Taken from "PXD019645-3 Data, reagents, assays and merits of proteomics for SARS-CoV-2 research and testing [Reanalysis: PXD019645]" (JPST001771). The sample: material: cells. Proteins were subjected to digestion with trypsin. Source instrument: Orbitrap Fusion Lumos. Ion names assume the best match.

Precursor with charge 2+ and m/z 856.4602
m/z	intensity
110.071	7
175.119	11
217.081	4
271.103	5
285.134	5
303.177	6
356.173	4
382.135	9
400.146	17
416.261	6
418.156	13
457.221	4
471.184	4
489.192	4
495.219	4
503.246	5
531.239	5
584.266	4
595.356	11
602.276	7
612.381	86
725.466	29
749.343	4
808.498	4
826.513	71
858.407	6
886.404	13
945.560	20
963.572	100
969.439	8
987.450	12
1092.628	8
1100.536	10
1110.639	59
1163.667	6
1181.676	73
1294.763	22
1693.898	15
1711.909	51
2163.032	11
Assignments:
175.119: y1
303.177: y2
416.261: y3
612.381: y5
725.466: y6
826.513: y7
963.572: y8
1110.639: y9
1181.676: y10
1294.763: y11
418.156: b5
531.239: b6
602.276: b7
749.343: b8
886.404: b9
987.450: b10
1100.536: b11
595.356: y5-NH3
808.498: y7-H2O
945.560: y8-H2O
1092.628: y9-H2O
1163.667: y10-H2O
271.103: b4-H2O
400.146: b5-H2O
584.266: b7-H2O
969.439: b10-H2O
503.246: a6
858.407: a9
1711.909: prec
217.081: internal-SE
285.134: internal-FH
356.173: internal-AFH
457.221: internal-AFHT
110.071: immonium H
Top candidate: GGSSEIAFHTIPVIQR
Confidence in the match: 99%
PTMs: none | Chemical formula: C76H122N22O23 | Matched intensity: 94% | Observed mass: 1710.906 Da | Order not fixed by the main ion series: G1-E5, P12-V13